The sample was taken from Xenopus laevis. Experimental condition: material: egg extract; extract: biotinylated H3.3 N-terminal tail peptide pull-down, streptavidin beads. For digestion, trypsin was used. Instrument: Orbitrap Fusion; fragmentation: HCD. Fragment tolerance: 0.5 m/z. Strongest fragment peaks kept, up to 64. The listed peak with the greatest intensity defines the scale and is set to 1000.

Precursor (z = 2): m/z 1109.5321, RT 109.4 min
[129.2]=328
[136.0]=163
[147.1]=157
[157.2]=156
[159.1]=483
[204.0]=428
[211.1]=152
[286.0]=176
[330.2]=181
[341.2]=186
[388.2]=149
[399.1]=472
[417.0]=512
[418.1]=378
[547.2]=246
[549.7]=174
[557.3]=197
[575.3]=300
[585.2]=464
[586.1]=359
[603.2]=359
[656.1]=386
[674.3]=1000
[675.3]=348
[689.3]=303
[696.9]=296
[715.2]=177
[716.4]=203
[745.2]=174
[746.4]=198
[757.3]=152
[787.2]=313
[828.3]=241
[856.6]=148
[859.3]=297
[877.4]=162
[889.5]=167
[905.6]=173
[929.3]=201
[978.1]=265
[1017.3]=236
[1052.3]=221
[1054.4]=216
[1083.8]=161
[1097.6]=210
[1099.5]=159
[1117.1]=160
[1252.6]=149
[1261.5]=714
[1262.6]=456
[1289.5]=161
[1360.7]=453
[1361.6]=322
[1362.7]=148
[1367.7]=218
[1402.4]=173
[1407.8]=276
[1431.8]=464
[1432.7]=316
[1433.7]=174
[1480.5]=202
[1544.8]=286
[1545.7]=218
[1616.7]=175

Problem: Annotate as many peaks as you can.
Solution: 147.1 y1 +K; 204.0 y2 +G; 547.2 y5 +ETL; 689.3 y7 +AA; 889.5 y9 +EA; 1017.3 y10 +Q; 1261.5 y12 +DE; 1360.7 y13 +V; 1431.8 y14 +A; 716.4 y14(2+); 1544.8 y15 +L; 330.2 b3 +[Acetyl]-ATD; 417.0 b4 +S; 603.2 b5 +W; 674.3 b6 +A; 787.2 b7 +L; 129.2 y1-H2O; 399.1 b4-H2O; 585.2 b5-H2O; 656.1 b6-H2O; 1054.4 b10-H2O; 575.3 a5; 929.3 a9; 159.1 imm(W); 675.3 b6+i; 1262.6 y12+i; 1361.6 y13+i; 1432.7 y14+i; 1545.7 y15+i

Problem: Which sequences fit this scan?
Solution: {"[Acetyl]-ATDSWALAVDEQEAAAETLGK": 0.99}

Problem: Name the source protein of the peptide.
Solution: RNA helicase (ddx19b.L, A0A974CHH4), residues 2 to 22; number of other genes with the same peptide: 1.

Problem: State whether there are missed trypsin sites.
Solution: Zero missed sites.

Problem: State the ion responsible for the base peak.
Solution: What appears at m/z 674.3 is b6, namely the first 6 residues (ATDSWA), charge 1+.